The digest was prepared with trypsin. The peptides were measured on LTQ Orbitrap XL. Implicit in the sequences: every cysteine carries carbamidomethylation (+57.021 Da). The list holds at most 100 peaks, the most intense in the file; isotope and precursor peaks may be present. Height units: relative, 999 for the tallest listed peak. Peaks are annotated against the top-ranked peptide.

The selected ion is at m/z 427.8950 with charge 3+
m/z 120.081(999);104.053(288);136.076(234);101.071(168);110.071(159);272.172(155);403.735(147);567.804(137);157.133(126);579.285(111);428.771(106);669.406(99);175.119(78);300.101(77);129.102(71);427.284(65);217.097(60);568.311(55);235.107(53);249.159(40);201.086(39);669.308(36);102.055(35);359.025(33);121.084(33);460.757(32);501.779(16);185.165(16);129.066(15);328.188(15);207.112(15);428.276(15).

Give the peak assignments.
120.081  immonium F
110.071  immonium H
272.172  y2
403.735  y7^2
567.804  y10^2
669.406  y6
175.119  y1
568.311  y10^2 13C
235.107  a2
121.084  immonium F 13C
460.757  y8^2
501.779  y9-NH3^2

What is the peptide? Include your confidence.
{"FDVNHGNLIPR": 0.99}

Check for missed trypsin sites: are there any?
There are none.

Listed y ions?
y1, y2, y6, y7, y8 and y10.

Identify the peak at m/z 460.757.
The peak at m/z 460.757 is the ion y8^2, which here means the last 8 residues (NHGNLIPR), charge 2+.